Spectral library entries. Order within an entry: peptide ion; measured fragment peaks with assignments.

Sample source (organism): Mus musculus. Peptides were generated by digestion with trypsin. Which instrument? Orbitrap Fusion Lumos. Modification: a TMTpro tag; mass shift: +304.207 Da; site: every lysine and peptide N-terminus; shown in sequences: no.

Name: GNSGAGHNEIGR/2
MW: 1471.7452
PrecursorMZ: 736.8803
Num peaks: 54
110.0709 4 imm(H)
112.0866 1 imm(R-17)
125.3165 1
135.6768 2
154.0857 3
158.0917 2 y1-17
175.1182 5 y1
178.3086 2
182.7018 1
204.5981 1
209.7440 1
230.8124 1
232.1393 3 y2
232.6969 1
233.1794 5
244.0922 2
305.2139 2 intact tag
345.2238 5 y3
362.2368 2 b1
363.1400 2
429.2303 2
443.2288 2 b7^2
445.8973 2
564.2601 2
588.3080 2 y5
620.3313 2 b4
691.3676 3 b5
725.3720 2 y6
728.3639 4 parent-17^2
748.3867 4 b6
782.3878 3 y7
838.3521 3
910.4451 3 y9
967.4002 4
997.4778 3 y10
999.4902 5 b8
1035.4705 2
1045.4464 2
1070.2435 2
1080.4813 2
1094.4923 2 y11-17
1128.5330 5 b9
1137.4991 2
1155.5165 3
1169.5399 3
1223.5593 2
1240.5745 6
1251.5769 3
1277.5548 3
1278.5806 2
1293.6031 6
1294.5874 21
1311.6138 100
1339.6139 7
Probability correct: 99%

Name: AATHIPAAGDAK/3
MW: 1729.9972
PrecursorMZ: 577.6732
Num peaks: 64
110.0712 55 imm(H)
141.1020 18 int(PA-28)
169.0969 25 int(PA)
172.0867 14
175.1187 8
183.0550 60
230.1699 14
232.1766 3
240.1339 11 int(PAA)
244.0925 3 int(AGD)
297.1558 3 int(PAAG)
302.1284 5
305.2140 12 intact tag
320.1982 3
323.2249 4
330.1232 4
376.2513 12 b1
388.2878 6
412.1822 7 int(PAAGD)
420.2412 12
434.2566 3
447.2883 17 b2
451.3193 42 y1
479.2786 3
491.2780 4
504.3094 8
507.2732 13
520.3417 4 a3
522.3568 37 y2
530.3251 20 b3-18
532.8000 4
538.3510 3
546.3115 85
547.3420 3
548.3361 73 b3
550.3151 9
580.3615 6
592.3264 3
613.3731 5
620.3211 15
635.3716 4
637.3839 11 y3
641.3670 3
657.3999 43 a4
667.3842 19 b4-18
685.3946 100 b4
691.3582 10
694.4047 33 y4
704.3694 4
708.3835 28
765.4417 27 y5
770.4833 11 a5
773.3958 3
778.4137 3
798.4783 15 b5
836.4777 13 y6
841.4719 18
862.4376 16
890.4315 3
930.4778 5
933.5307 47 y7
936.4971 10
994.5972 7
998.4913 3
Probability correct: 99%

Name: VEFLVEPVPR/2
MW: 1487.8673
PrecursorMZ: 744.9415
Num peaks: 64
110.0713 6
120.0807 10 imm(F)
136.0757 4
172.1158 3
175.1188 16 y1
178.3108 3
185.1646 3
201.9388 3
208.4703 3
212.1393 4
213.3891 3
229.1178 4 int(VE)
230.1700 15
232.1768 6
255.1452 34 y2-17
272.1718 17 y2
305.2144 19 intact tag
319.1936 17
321.2101 4
323.2260 6
376.2878 13 a1
377.3394 4
379.1633 3
388.2902 3
399.2939 3
404.2828 24 b1
418.2994 12
433.2113 3
434.2578 5
442.2751 3
446.7759 4
451.2658 4 y4-17
451.3192 18
468.2930 74 y4
522.3598 4
533.3268 10 b2
546.3569 4
548.3733 6
583.6154 4
597.3360 4 y5
603.3806 5
612.9446 4
626.9011 4
636.3600 4
680.3942 18 b3
696.4039 7 y6
793.4782 27 b4
809.4883 5 y7
829.5500 4
892.5461 19 b5
908.9959 4
956.5533 23 y8
1021.5895 32 b6
1085.5988 24 y9
1184.6658 6
1259.7122 12
1310.7047 7
1315.7269 12
1327.7373 38
1328.7391 100
1357.7341 10
1359.7501 5
1361.7625 4
1374.3385 4
Probability correct: 99%

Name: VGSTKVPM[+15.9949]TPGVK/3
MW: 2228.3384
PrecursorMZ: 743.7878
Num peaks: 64
176.1591 3
181.0964 5
230.1696 31
232.1761 6
233.1795 14
245.0949 9 int(PM[+15.9949])
276.2159 5
305.2137 30 intact tag
321.2087 7
323.2241 5
346.1429 5 int(PM[+15.9949]T)
352.7349 4 y4^2
376.2869 24 a1
388.2875 16
404.2821 31 b1
451.3190 50 y1
461.3026 4 b2
544.3231 4
547.3360 5
548.3369 14 b3
550.3887 10 y2
607.4086 11 y3
621.3898 3 a4
649.3854 9 b4
657.4396 4
666.4077 7
678.4112 6 int(GSTK)
702.4474 4
704.4613 100 y4
717.9493 4
726.4311 10
749.4820 6
763.4520 4 b9^2
777.4761 16
788.4880 6 y5-17
805.5092 14 y5
825.4601 3
888.5451 7 y6-64
908.5533 3
920.5508 4
924.5636 7
985.5978 42 y7-64
991.6238 4
1002.6105 5
1019.6138 4
1020.6165 9
1023.6240 11
1035.1044 3
1049.5977 18 y7
1053.6901 13 a5
1081.6841 51 b5
1152.7578 26 a6
1180.7512 52 b6
1205.7238 4
1360.8445 4 b8-64
1462.8784 4
1838.0575 3
1844.0732 3
1846.0677 5
1851.0914 3
1915.0709 3
2005.2072 11
2070.2000 8
2165.3418 12
Probability correct: 99%

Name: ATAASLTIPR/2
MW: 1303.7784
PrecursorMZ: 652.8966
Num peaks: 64
112.0868 2 imm(R-17)
115.0864 2
140.0815 3
157.1081 2 y1-18
175.1187 8 y1
212.1388 3
230.1698 9
232.1766 3
233.1799 6
255.1448 26 y2-17
272.1714 25 y2
284.1602 4
305.2140 7 intact tag
310.1903 2
320.2064 2
323.2245 1
344.7007 3
348.2562 7 a1
355.1973 2
368.2289 2 y3-17
376.2512 19 b1
385.2552 6 y3
426.2340 2
451.3200 2
477.2986 6 b2
486.3017 4 y4
527.2830 2
548.3359 8 b3
599.3885 3 y5
619.3724 14 b4
635.3873 2
678.4104 1 a5
686.4189 5 y6
688.3938 8 b5-18
706.4044 21 b5
741.3879 2
757.4561 7 y7
791.4944 2 a6
801.4777 7 b6-18
819.4878 9 b6
828.4931 8 y8
854.4687 1
876.5087 5
885.5130 2
902.5256 24 b7-18
920.5356 24 b7
929.5389 21 y9
1000.5757 6
1005.6211 2 a8
1015.6075 6 b8-18
1033.6155 3 b8
1057.6053 1
1072.6093 8
1075.6207 12
1099.6223 6
1103.6311 6
1125.6326 4
1126.6274 11
1143.6467 81
1147.6559 100
1171.6425 3
1172.6417 7
1260.7572 7
1286.7729 7
Probability correct: 99%